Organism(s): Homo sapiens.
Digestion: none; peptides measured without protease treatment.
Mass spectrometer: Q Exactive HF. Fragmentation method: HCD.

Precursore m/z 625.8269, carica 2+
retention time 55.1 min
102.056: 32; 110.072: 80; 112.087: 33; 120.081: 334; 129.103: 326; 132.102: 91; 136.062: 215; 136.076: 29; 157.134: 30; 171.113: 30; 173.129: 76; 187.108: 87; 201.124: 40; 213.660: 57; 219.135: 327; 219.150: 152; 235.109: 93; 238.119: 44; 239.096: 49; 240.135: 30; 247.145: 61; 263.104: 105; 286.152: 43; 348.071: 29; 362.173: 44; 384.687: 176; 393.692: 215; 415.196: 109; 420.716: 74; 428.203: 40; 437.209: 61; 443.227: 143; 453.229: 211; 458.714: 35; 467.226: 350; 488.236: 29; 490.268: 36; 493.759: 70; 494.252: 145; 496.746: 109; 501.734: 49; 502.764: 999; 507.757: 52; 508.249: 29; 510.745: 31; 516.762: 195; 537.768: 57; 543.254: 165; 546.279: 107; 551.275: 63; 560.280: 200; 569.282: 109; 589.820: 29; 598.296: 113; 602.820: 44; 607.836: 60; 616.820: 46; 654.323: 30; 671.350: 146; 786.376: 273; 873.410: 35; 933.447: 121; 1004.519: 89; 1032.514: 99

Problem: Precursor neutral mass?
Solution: The calculation (m/z − 1.00728) × 2 returns 1249.639 Da.

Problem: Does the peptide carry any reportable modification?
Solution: The answer is no.

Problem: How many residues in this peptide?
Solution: A total of 10 residues.

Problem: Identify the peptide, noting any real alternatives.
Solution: REEQKDFVSL (confidence 0.99)

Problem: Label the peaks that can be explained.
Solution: 132.10 [y1 +L], 219.14 [y2 +S], 286.15 [b2 +RE], 415.20 [b3 +E], 543.25 [b4 +Q], 671.35 [b5 +K], 786.38 [b6 +D], 393.69 [b6++], 933.45 [b7 +F], 467.23 [b7++], 1032.51 [b8 +V], 516.76 [b8++], 560.28 [b9++ +S], 201.12 [y2-H2O], 654.32 [b5-NH3], 384.69 [b6-H2O++], 458.71 [b7-NH3++], 507.76 [b8-H2O++], 508.25 [b8-NH3++], 551.28 [b9-H2O++], 1004.52 [a8], 616.82 [precursor-H2O++], 187.11 [internal VS], 219.15 [internal FV-CO], 235.11 [internal DF-CO], 247.15 [internal FV], 263.10 [internal DF], 362.17 [internal DFV], 490.27 [internal KDFV], 102.06 [Imm-E], 112.09 [Imm-R-NH3], 120.08 [Imm-F]

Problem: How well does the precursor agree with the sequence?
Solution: The calculated m/z equals 625.8224; accordingly, the error equals +7.2 ppm.

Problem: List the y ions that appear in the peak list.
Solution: y1 and y2.

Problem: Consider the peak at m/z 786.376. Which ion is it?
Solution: m/z 786.376 is assigned as b6, that is, the first 6 residues (REEQKD), charge 1+.